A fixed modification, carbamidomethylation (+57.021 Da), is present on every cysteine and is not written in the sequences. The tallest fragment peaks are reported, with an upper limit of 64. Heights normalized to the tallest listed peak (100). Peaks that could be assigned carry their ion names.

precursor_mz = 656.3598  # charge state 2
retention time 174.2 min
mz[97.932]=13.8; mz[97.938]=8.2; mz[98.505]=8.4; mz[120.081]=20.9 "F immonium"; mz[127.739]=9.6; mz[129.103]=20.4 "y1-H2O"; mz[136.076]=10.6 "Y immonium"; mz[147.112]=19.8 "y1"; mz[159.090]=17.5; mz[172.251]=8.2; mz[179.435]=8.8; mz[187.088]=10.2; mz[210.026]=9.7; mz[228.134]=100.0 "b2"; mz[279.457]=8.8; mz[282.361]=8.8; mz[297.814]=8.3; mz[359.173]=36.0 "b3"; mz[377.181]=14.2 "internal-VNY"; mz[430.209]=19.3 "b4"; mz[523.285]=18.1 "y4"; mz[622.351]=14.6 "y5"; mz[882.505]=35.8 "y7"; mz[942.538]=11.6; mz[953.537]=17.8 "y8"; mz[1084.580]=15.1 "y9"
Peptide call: (+43.01)-AIMAFLVNYVK
Posterior probability: 90%
PTMs: carbamylation on the N-terminus
Formula: C62H98N14O15S
Theoretical neutral mass: 1310.7057 Da
Precursor mass error: -0.5 ppm
Intensity explained: 72%
Cleavages seen: 6 of 10
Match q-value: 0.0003
Source protein: dynamin GTPase (NEMVEDRAFT_v1g191557, A7SN34)
Location: 651-661
Organism: Nematostella vectensis
Precursor neutral mass: 1310.705 Da
Stretches of unproven order: A1-I2, F5-L6, N8-V10

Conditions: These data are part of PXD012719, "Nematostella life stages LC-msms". This one is from Nematostella vectensis. Proteolytic enzyme: trypsin. Tandem mass spectra were obtained on Q Exactive by means of HCD fragmentation.